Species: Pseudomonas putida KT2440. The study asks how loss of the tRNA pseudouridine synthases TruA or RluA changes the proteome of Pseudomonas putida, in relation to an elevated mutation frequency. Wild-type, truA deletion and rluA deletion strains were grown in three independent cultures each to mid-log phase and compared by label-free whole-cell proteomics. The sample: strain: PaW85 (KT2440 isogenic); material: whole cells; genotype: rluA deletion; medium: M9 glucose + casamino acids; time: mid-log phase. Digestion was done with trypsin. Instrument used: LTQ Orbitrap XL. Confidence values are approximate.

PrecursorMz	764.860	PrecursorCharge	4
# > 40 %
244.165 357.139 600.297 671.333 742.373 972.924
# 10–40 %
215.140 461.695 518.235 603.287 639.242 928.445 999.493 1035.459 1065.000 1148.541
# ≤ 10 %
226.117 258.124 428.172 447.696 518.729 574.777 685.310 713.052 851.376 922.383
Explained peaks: y2 +PK at 244.165, y6 at 600.297, y7 +A at 671.333, y8 +A at 742.373, y9 +W at 928.445, y10 +A at 999.493, b5 at 639.242, b7 +PW at 922.383, b7 2+ at 461.695, b8 +L at 1035.459, b8 2+ at 518.235, b9 +I at 1148.541, b9 2+ at 574.777, b10 2+ +G at 603.287, b14 2+ at 851.376, b16 2+ +NE at 972.924, b18 2+ +LA at 1065.000, internal APG at 226.117, internal AW at 258.124, internal PGSD at 357.139
Possible sequences:
- DHRDDPWLIGYFADNELAWAAPGSDPK - 0.99
Mods: none; Molecular formula: C139H194N36O43; Intensity explained: 93%; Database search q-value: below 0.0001; Source protein: Hydrolase (PP_1126, Q88NS8)